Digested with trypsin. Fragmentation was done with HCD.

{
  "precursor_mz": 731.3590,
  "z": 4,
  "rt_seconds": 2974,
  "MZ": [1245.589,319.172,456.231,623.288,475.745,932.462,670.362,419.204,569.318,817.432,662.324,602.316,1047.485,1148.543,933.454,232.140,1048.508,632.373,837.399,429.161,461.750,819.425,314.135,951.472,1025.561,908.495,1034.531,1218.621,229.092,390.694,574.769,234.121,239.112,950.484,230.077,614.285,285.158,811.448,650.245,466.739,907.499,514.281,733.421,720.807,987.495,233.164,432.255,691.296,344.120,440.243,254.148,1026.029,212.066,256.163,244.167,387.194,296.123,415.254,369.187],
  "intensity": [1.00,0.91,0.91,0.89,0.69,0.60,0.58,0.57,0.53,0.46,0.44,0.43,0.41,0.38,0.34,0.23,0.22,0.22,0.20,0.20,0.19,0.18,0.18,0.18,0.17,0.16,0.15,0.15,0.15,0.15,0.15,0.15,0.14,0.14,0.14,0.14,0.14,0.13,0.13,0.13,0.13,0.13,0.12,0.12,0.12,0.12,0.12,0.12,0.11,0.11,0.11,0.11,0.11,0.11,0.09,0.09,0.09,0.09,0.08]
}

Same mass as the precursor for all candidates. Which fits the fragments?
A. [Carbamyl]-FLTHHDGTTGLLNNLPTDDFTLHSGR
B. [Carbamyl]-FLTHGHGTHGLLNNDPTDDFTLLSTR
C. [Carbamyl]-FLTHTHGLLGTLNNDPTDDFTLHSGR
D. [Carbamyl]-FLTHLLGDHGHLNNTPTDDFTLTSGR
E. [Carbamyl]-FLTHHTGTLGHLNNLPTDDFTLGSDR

Candidate C, [Carbamyl]-FLTHTHGLLGTLNNDPTDDFTLHSGR. Matched fragment ions of the b and y series: 14 for A, 0 for B, 18 for C, 2 for D and 5 for E.

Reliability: 0.99
Marked peaks: {"229.092": "NN internal", "230.077": "ND internal", "232.140": "y2", "239.112": "TH internal", "285.158": "y5++", "296.123": "DPT-H2O internal", "314.135": "DPT internal", "319.172": "y3", "344.120": "NND internal", "390.694": "b6++", "419.204": "b7++", "429.161": "DPTD internal", "456.231": "y4", "466.739": "y8++", "475.745": "b8++", "569.318": "y5", "574.769": "y10++", "602.316": "b11-H2O++", "614.285": "y11-H2O++", "670.362": "y6", "817.432": "y7", "837.399": "b7", "932.462": "y8", "950.484": "b8", "1047.485": "y9", "1148.543": "y10", "1245.589": "y11"}